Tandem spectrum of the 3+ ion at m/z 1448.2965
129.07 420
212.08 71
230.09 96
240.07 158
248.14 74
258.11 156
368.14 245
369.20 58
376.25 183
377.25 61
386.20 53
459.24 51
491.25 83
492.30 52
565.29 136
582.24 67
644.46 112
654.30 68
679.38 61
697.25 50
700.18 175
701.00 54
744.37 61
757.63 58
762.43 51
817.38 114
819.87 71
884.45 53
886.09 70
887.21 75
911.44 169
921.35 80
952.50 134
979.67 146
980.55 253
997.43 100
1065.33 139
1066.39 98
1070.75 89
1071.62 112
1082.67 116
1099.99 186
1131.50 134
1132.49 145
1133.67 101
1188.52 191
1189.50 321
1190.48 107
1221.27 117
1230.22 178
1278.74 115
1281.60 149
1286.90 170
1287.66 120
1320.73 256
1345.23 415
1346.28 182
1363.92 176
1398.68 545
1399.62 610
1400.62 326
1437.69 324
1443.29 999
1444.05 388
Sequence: QEKPVNGEDKGDSGVDTQNSEGNADEEDPLGPNCYYDKTK - highly likely
PTMs: none; Bonds covered: 17 of 39; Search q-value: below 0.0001; Taxon: Mus musculus
Ion assignments:
1399.62 b39(3+)
1398.68 y12
129.07 y1-H2O
980.55 b9-NH3
368.14 b3-H2O
1188.52 y10
376.25 y3
1230.22 y22(2+)
700.18 y12(2+)
1286.90 b25(2+)
240.07 b2-H2O
258.11 b2
979.67 y17(2+)
565.29 b5-NH3
1131.50 y9
817.38 y6
1071.62 b31(3+)
997.43 b9
230.09 a2 or y2-H2O
491.25 y4
248.14 y2
654.30 y5
582.24 b5
679.38 b6-NH3
757.63 y13(2+)
386.20 b3

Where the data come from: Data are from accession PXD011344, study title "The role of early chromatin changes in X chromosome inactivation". Species sampled: Mus musculus. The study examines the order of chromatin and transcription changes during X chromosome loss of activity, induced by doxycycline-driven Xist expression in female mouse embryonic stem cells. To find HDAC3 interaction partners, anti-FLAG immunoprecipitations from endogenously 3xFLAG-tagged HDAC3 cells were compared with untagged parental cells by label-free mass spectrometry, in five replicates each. Sample details: strain: TX1072 female embryonic stem cell line or derived clone; material: embryonic stem cell nuclear extract; extract: anti-FLAG immunoprecipitation, on-bead digest. The proteins were cleaved with trypsin. MS instrument: Orbitrap Fusion | fragmentation: HCD. The fragment scans are low resolution (about ±0.5 m/z).